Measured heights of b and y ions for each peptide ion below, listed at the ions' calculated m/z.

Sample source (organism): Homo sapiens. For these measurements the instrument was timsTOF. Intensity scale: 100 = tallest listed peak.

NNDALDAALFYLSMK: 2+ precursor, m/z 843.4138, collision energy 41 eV
229.093 41 b2+
278.153 48 y2+
344.120 100 b3+
365.185 78 y3+
415.157 83 b4+
478.269 44 y4+
528.241 78 b5+
641.333 66 y5+
643.268 48 b6+
714.305 82 b7+
785.342 37 b8+
788.401 61 y6+
898.427 40 b9+
901.485 34 y7+
972.522 29 y8+
1043.559 81 y9+
1045.495 28 b10+
1158.586 59 y10+
1208.558 27 b11+
1271.670 72 y11+
1342.708 30 y12+
1457.734 15 y13+

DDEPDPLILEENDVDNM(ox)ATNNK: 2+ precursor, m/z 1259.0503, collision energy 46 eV
669.236 63 b6+
1008.488 68 b9+
1137.484 100 y10+
1380.570 66 y12+
1380.617 48 b12+

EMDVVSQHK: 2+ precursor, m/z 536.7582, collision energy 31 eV
284.172 30 y2+
376.117 48 b3+
412.230 25 y3+
475.186 28 b4+
499.262 70 y4+
574.254 17 b5+
598.331 100 y5+
697.399 68 y6+
812.426 35 y7+
926.404 9 b8+
943.467 36 y8+

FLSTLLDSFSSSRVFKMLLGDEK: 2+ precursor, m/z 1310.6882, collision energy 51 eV
561.288 55 y5+
805.412 67 y7+
933.507 52 y8+
1080.576 36 y9+
1179.644 51 y10+
1441.732 47 b13+
1540.801 100 b14+

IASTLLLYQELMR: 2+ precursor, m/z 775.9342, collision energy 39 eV
272.160 18 b3+
306.159 23 y2+
373.208 24 b4+
419.243 26 y3+
486.292 19 b5+
548.286 26 y4+
599.376 15 b6+
676.345 55 y5+
712.460 12 b7+
839.408 100 y6+
875.524 12 b8+
952.492 38 y7+
1065.576 52 y8+
1132.625 5 b10+
1178.660 15 y9+
1245.709 6 b11+
1279.708 9 y10+
1366.740 19 y11+
1376.749 8 b12+
1437.777 12 y12+

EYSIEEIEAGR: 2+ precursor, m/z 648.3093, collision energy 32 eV
232.140 63 y2+
293.113 35 b2+
303.178 39 y3+
380.145 43 b3+
432.220 50 y4+
545.304 56 y5+
622.272 53 b5+
674.347 42 y6+
751.314 63 b6+
803.389 30 y7+
916.473 35 y8+
1003.505 100 y9+

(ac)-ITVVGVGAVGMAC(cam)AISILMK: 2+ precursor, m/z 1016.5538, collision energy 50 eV
257.150 33 b2+
278.153 9 y2+
356.218 22 b3+
391.237 28 y3+
455.286 21 b4+
504.321 9 y4+
512.308 100 b5+
591.353 12 y5+
611.376 30 b6+
668.398 48 b7+
704.438 12 y6+
739.435 39 b8+
775.475 11 y7+
838.503 20 b9+
895.525 11 b10+
935.505 20 y8+
1006.542 25 y9+
1026.565 15 b11+
1137.583 22 y10+
1194.604 44 y11+
1293.673 13 y12+
1364.710 10 y13+
1421.731 11 y14+
1520.800 9 y15+
1577.821 12 y16+
1676.890 12 y17+

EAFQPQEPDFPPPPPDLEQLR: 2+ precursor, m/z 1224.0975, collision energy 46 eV
288.203 93 y2+
476.214 65 b4+
658.388 95 y5+
830.368 100 b7+
967.521 43 y8+
1064.573 88 y9+
1161.626 72 y10+
1189.516 33 b10+
1258.679 72 y11+
1286.569 60 b11+
1617.827 40 y14+

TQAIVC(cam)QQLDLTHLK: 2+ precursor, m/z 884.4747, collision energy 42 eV
230.114 45 b2+
301.151 78 b3+
397.256 54 y3+
414.235 34 b4+
498.303 63 y4+
513.303 74 b5+
611.388 65 y5+
673.334 53 b6+
726.414 100 y6+
839.499 35 y7+
929.451 33 b8+
967.557 74 y8+
1042.535 20 b9+
1095.616 67 y9+
1157.562 64 b10+
1255.646 50 y10+
1354.715 70 y11+
1538.836 54 y13+

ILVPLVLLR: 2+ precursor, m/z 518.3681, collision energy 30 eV
227.175 5 b2+
288.203 6 y2+
326.244 11 b3+
401.287 7 y3+
423.297 9 b4+
500.355 14 y4+
536.381 7 b5+
613.440 11 y5+
635.449 4 b6+
710.492 100 y6+
809.561 21 y7+
922.645 8 y8+

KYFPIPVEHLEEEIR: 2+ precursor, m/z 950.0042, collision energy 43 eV
288.203 100 y2+
649.371 69 b5+
1054.516 85 y8+
1250.638 40 y10+
1460.774 60 y12+